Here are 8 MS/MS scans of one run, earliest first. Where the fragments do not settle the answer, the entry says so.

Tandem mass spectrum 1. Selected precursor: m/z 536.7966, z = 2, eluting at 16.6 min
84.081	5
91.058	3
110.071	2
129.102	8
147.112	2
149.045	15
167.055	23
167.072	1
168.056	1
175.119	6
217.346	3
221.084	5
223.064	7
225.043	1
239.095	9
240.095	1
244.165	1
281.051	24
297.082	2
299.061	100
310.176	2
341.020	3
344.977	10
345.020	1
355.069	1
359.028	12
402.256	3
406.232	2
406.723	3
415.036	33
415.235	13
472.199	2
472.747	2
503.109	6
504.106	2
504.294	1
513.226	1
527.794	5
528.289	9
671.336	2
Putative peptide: KDQLADARR (90%)
PTMs: none
Bonds covered: 4 of 8
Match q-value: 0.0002
Assigned peaks:
  84.081 K-NH3 immonium
  175.119 y1+
  402.256 y3+
  406.232 y7-H2O++
  406.723 y7-NH3++
  415.235 y7++
  472.747 y8++
  527.794 prec-H2O++
  671.336 b6+

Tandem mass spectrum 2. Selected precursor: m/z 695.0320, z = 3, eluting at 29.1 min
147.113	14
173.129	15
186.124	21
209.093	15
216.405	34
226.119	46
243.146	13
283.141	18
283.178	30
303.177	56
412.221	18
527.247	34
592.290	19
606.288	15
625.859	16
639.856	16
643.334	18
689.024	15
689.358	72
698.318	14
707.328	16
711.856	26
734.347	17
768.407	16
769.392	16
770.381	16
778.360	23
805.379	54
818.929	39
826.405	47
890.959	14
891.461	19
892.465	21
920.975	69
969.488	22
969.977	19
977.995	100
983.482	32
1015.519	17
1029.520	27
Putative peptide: KNGFTLHRNPIAQSTDGAR (99%)
PTMs: none
Bonds covered: 11 of 18
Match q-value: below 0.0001
Protein match: F-box/SPRY domain-containing protein 1 (Fbxo45, Q8K3B1)
Assigned peaks:
  226.119 b2-NH3+
  243.146 b2+
  283.141 b3-NH3+
  303.177 y3+
  606.288 y6+
  639.856 b11++
  643.334 y12++
  689.024 prec-H2O+++
  689.358 prec-NH3+++
  734.347 y7+
  768.407 y14++
  805.379 y8+
  818.929 y15++
  890.959 b16++
  891.461 b16++ M+1
  892.465 y16++
  920.975 y17++
  969.488 y18-NH3++
  977.995 y18++
  1015.519 y10+

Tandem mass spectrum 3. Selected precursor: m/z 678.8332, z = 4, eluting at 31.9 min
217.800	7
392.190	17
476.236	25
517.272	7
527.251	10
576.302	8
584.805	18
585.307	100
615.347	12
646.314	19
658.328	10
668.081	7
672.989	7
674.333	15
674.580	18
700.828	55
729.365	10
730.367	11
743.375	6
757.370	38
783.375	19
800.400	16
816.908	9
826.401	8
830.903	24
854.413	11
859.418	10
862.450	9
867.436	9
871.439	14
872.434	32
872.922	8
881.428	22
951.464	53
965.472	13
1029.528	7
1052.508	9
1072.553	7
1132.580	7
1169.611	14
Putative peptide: RNSSPRSPTNSSEIFTPAHEENVR (90%)
PTMs: none
Bonds covered: 8 of 23
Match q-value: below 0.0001
Protein match: Mapk-regulated corepressor-interacting protein 1 (Mcrip1, Q3UGS4)
Assigned peaks:
  392.190 y6++
  476.236 y8++
  517.272 y4+
  646.314 y5+
  674.333 prec-H2O++++
  674.580 prec-NH3++++
  700.828 b13++
  757.370 b14++
  783.375 y6+
  830.903 b15++
  854.413 y7+
  872.922 b16-NH3++
  881.428 b16++
  951.464 y8+
  965.472 b18++
  1052.508 y9+
Probable second peptide in the scan: SVPSIAAATGTHSR, 2+, precursor 677.86. Ions: y6+ 658.328, y7+ 729.365, y8+ 800.400, y9+ 871.439

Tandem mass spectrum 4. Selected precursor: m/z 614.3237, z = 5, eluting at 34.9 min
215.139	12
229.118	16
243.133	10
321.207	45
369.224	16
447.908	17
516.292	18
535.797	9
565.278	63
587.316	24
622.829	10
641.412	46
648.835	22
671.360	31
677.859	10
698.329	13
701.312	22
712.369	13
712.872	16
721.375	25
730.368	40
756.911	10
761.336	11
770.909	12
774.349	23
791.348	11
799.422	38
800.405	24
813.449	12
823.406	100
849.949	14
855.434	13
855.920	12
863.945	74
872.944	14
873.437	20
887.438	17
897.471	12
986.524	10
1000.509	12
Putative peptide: TLRQQTSSRPQASVGEPSSSGLGDPRLQK (90%)
PTMs: none
Bonds covered: 10 of 28
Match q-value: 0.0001
Protein match: Zinc finger CCCH domain-containing protein 4 (Zc3h4, Q6ZPZ3)
Assigned peaks:
  215.139 b2+
  321.207 y5++
  447.908 y13+++
  535.797 y10++
  622.829 y12++
  641.412 y5+
  671.360 y13++
  677.859 b12++
  712.369 b13-H2O++
  712.872 b13-NH3++
  721.375 b13++
  770.909 b14++
  799.422 b15++
  813.449 y7+
  855.434 b16-NH3++
  863.945 b16++

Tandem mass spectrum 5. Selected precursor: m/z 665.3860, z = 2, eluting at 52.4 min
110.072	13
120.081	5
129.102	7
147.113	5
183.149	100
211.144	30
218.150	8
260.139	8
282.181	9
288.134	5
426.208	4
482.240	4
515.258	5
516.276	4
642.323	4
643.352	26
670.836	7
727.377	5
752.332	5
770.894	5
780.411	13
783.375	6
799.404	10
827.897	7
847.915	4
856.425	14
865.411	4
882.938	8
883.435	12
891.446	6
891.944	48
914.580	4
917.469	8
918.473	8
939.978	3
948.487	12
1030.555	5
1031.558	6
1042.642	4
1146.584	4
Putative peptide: TWQANLRLISK (90%)
PTMs: none
Bonds covered: 3 of 10
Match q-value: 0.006
Protein match: Eukaryotic translation initiation factor 4E (Eif4e, P63073)
Assigned peaks:
  129.102 y1-H2O+
  147.113 y1+
  260.139 a2+
  288.134 b2+
  914.580 y8+
  1042.642 y9+

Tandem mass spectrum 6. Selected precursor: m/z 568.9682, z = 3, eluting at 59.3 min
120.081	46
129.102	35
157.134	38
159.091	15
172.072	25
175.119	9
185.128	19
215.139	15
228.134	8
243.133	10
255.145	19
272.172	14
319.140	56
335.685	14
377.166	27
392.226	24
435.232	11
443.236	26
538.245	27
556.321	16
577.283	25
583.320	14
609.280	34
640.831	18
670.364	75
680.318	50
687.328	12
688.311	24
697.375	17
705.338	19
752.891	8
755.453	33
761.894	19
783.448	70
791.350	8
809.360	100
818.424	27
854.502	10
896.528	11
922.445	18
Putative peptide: unidentified

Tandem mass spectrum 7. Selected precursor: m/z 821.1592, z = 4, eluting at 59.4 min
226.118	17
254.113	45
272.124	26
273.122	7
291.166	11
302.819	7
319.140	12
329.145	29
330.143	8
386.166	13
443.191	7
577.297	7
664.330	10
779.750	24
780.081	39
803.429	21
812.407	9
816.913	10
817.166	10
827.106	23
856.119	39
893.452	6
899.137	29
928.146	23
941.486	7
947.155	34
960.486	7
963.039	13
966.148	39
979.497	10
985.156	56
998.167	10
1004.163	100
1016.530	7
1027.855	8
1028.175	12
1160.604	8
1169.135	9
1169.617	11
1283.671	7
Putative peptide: (+42.01)-ASAGGGGSESAAPEADRPQPRPFLIGVSGGTASGK (90%)
PTMs: acetylation on the N-terminus
Bonds covered: 15 of 34
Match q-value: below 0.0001
Protein match: Uridine-cytidine kinase 1 (Uck1, P52623)
Assigned peaks:
  226.118 int(PQ)
  254.113 b3-H2O+
  272.124 b3+
  273.122 int(SAGG)
  291.166 y3+
  329.145 b4+
  386.166 b5+
  443.191 b6+
  577.297 y7+
  664.330 y8+
  779.750 y23+++
  780.081 y23+++ M+1
  803.429 y24+++
  816.913 prec-NH3++++
  817.166 prec-NH3++++ M+1
  827.106 y25+++
  856.119 y26+++
  899.137 y27+++
  928.146 y28+++
  947.155 y29+++
  963.039 y19++
  966.148 y30+++
  985.156 y31+++
  1004.163 y32+++
  1027.855 y33+++
  1160.604 y23-NH3++
  1169.135 y23++
  1283.671 y26++

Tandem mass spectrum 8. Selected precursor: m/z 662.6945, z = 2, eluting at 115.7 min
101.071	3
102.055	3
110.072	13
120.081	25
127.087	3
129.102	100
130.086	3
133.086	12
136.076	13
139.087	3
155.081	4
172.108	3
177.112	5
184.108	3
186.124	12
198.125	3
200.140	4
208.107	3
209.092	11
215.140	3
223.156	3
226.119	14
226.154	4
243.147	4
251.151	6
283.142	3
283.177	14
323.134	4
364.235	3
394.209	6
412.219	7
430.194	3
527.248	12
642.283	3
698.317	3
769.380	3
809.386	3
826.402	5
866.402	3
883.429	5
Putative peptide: no peptide assigned

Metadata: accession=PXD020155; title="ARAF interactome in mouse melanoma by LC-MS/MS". Origin (species): Mus musculus. The study asks which proteins bind ARAF in NRAS-mutated mouse melanoma cells. Endogenous ARAF was immunoprecipitated from ARAF-only cells (BRAF and CRAF double knockout, 5 replicates) and from control cells with shRNA knockdown of ARAF (4 replicates). The immune complexes were compared by label-free quantitative LC-MS/MS. Recorded for this sample: strain: NRAS-mutated mouse melanoma cells; material: cultured melanoma cells; medium: HAM F-12 with 10% fetal bovine serum; extract: anti-ARAF immunoprecipitation, on-bead tryptic digest. Peptides were generated by digestion with trypsin. Spectra were recorded on Q Exactive HF-X using HCD fragmentation.